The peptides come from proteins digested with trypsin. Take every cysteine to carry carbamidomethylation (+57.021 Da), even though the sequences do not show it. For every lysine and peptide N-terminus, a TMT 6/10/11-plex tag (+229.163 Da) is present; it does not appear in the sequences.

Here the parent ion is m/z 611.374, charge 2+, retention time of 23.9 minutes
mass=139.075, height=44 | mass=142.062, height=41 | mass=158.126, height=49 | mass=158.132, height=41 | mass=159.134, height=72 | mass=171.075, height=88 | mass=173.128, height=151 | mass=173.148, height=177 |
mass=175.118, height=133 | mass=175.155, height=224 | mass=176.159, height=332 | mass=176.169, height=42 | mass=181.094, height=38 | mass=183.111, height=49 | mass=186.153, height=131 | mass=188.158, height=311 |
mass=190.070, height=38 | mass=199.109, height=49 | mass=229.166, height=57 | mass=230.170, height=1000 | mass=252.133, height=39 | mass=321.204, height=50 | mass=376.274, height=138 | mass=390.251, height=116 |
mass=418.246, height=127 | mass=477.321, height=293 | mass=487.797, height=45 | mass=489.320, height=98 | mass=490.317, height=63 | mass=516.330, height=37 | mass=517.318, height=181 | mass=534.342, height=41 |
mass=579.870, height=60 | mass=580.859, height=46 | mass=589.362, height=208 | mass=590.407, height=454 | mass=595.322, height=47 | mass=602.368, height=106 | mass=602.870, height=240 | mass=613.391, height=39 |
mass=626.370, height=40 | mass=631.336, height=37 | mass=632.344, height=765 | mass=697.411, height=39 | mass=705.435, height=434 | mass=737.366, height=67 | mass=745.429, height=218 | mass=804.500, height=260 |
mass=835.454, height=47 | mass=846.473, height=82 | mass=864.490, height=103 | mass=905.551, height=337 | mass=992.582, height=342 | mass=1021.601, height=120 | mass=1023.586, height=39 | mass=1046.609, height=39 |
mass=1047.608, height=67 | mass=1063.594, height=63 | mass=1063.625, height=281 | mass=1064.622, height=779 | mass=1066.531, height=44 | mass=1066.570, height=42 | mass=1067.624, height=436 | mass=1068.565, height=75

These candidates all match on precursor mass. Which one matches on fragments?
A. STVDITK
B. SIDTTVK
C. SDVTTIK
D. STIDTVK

A, which is STVDITK. Series b and y, matched ions: 11 for A, 3 for B, 5 for C and 5 for D.

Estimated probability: 99%
Fragment ions:
376.274 → y1+
477.321 → y2+
590.407 → y3+
705.435 → y4+
804.500 → y5+
905.551 → y6+
418.246 → b2+
517.318 → b3+
632.344 → b4+
745.429 → b5+
846.473 → b6+
390.251 → a2+
489.320 → a3+
602.368 → parent-H2O++
602.870 → parent-NH3++
230.170 → cleaved tag